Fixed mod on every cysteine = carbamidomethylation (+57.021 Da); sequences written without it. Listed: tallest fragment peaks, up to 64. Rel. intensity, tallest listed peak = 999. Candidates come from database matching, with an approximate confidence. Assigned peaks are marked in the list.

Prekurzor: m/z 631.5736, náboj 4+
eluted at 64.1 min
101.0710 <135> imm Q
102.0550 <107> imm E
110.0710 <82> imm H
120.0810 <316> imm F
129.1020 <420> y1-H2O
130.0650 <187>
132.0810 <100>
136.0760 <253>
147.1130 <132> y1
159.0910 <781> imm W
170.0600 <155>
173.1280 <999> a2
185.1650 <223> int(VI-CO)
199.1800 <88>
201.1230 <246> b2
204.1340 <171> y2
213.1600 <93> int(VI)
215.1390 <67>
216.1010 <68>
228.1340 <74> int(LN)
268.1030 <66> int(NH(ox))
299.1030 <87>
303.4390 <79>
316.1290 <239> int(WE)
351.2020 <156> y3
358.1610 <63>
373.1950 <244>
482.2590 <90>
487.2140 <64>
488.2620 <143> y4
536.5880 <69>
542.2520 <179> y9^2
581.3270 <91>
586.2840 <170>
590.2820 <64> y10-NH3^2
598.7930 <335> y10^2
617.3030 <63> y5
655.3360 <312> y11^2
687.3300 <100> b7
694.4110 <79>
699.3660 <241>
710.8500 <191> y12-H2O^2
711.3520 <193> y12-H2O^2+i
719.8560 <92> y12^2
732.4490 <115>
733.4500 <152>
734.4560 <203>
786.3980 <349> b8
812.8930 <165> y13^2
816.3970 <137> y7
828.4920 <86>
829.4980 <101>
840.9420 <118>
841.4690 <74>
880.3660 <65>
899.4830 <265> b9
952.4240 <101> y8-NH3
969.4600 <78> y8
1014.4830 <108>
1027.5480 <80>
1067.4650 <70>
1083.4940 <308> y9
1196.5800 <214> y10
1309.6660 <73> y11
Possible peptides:
#1 TVGGKEDVIWELLNH(ox)AQEHFGK [0.90]
Molecular formula: C113H171N31O35
Calculated mass: 2522.2554 Da
Share of listed intensity explained: 69%
Backbone bonds with an ion: 15 of 21
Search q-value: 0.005
Residues the ladder does not order: T1-V2, G3-D7, A16-Q17

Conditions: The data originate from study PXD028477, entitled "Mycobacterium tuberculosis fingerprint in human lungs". Organisms in this study: Homo sapiens and Mycobacterium tuberculosis H37Rv. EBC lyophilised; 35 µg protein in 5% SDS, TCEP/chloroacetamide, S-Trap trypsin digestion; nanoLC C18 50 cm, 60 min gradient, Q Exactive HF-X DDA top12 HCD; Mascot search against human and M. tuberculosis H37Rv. Sample conditions: material: exhaled breath condensate; extract: total protein, trypsin digest. Proteolysis: trypsin. The experiment used Q Exactive HF-X as its mass spectrometer.